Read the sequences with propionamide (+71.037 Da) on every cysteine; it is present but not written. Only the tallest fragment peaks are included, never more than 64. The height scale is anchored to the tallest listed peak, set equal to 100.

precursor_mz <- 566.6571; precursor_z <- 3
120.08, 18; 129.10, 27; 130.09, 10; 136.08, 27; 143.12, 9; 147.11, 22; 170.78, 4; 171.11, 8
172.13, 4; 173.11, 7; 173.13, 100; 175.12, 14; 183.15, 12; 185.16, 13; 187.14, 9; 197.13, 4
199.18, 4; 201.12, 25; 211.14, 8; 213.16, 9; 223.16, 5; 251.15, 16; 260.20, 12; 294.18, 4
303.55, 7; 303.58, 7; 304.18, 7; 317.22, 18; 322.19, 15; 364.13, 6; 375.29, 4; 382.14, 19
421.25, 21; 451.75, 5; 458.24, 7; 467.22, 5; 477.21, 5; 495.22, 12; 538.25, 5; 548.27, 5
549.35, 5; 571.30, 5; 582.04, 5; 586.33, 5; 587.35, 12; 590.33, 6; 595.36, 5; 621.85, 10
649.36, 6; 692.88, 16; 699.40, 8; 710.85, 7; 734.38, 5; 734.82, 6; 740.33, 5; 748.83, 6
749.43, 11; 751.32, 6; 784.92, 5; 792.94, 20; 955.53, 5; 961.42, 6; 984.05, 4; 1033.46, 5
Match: ISLSTLQQQLGRPEK
Match confidence: 99%
PTMs: none
Molecular formula: C73H128N22O24
Precursor neutral mass: 1696.949 Da
Stretches of unproven order: T5-Q7, Q8-L10, G11-E14
Assigned peaks:
129.10: y1-18
130.09: y1-17
147.11: y1
173.13: a2
201.12: b2
586.33: y5
590.33: y10-17^2+
649.36: y11^2+
692.88: y12^2+
749.43: y13^2+
792.94: y14^2+
955.53: y8

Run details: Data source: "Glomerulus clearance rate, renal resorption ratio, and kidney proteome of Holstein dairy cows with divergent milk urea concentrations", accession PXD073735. The sample is from Bos taurus. Peptides were produced with trypsin as the protease. MS/MS acquired on Q Exactive HF.